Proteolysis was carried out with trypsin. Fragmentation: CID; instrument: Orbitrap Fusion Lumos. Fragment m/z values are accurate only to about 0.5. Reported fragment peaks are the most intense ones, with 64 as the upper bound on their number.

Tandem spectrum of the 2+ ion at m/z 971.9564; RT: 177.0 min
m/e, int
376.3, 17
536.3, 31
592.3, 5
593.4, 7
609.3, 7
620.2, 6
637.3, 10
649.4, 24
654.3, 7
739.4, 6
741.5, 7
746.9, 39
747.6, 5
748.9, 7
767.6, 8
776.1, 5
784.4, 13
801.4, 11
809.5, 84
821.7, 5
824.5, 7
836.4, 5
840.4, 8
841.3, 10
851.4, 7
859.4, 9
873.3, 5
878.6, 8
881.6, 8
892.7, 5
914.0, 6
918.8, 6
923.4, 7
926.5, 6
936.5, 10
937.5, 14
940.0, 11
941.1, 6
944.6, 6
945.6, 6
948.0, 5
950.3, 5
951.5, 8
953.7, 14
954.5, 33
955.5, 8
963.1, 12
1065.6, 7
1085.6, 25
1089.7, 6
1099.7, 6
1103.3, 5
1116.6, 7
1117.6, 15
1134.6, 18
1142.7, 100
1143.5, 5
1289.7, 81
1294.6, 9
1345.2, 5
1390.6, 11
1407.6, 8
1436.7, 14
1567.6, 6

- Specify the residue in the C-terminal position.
  That is lysine (K).

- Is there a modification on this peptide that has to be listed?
  Yes - carbamidomethylation on C10, carbamidomethylation on C12 and a TMT 6/10/11-plex tag on K13.

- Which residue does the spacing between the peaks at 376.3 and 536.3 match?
  Observed difference: 160.0. Matching residue: cysteine (C) with carbamidomethylation. Residue mass: 160.0.

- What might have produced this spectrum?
  YNDNFFGLYC(cam)IC(cam)K(tmt) - 0.99

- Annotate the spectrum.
  376.3 [y1]; 536.3 [y2]; 637.3 [b5-NH3]; 649.4 [y3]; 654.3 [b5]; 776.1 [y10²⁺]; 784.4 [b6-NH3]; 801.4 [b6]; 809.5 [y4]; 824.5 [y11-H2O²⁺]; 840.4 [b7-H2O]; 841.3 [b7-NH3]; 954.5 [y5-H2O or b8-NH3]; 963.1 [parent-H2O²⁺]; 1085.6 [y6]; 1116.6 [b9-H2O]; 1117.6 [b9-NH3]; 1134.6 [b9]; 1142.7 [y7]; 1143.5 [y7+i]; 1289.7 [y8]; 1294.6 [b10]; 1390.6 [b11-NH3]; 1407.6 [b11]; 1436.7 [y9]; 1567.6 [b12]

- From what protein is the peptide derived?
  Putative E3 ubiquitin-protein ligase UBR7 (UBR7, Q8N806), residues 126 to 138.